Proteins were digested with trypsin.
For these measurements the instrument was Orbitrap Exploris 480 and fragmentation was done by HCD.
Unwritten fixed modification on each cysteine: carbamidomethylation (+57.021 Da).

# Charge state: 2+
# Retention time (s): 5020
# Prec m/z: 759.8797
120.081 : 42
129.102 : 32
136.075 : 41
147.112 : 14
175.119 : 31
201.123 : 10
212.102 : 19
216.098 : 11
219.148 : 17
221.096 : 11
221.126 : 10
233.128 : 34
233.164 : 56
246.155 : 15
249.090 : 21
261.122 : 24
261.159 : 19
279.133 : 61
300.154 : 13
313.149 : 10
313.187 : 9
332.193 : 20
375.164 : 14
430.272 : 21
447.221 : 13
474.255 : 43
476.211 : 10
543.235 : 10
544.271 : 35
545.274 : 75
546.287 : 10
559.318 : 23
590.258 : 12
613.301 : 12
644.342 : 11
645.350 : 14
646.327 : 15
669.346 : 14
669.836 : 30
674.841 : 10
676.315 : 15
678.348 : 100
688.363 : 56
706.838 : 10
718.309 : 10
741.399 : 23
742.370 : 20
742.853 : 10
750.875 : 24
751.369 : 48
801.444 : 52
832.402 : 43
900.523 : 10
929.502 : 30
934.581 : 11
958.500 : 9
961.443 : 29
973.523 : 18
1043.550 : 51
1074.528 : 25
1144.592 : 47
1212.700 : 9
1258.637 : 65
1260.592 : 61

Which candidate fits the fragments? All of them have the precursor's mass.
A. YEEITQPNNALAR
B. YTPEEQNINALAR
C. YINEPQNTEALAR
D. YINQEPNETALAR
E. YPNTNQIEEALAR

Option E. b and y ion matches: 4 for A, 4 for B, 5 for C, 4 for D and 16 for E.

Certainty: firm, 99%
Peak identities:
m/z 175.119: y1+
m/z 246.155: y2+
m/z 430.272: y4+
m/z 559.318: y5+
m/z 688.363: y6+
m/z 801.444: y7+
m/z 929.502: y8+
m/z 1043.550: y9+
m/z 1144.592: y10+
m/z 1258.637: y11+
m/z 678.348: y12++
m/z 261.122: b2+
m/z 375.164: b3+
m/z 476.211: b4+
m/z 590.258: b5+
m/z 718.309: b6+
m/z 669.346: y12-H2O++
m/z 669.836: y12-NH3++
m/z 233.128: a2+
m/z 750.875: precursor-H2O++
m/z 751.369: precursor-NH3++
m/z 212.102: int. PN
m/z 216.098: int. NT
m/z 313.149: int. PNT
m/z 136.075: Imm-Y
Probably co-isolated: FIGELEGVSDPETK [z=2] - y1+ 147.112, b2+ 261.159, b4+ 447.221, y4+ 474.255, y6+ 676.315, y8+ 832.402, y9+ 961.443, y10+ 1074.528, y12+ 1260.592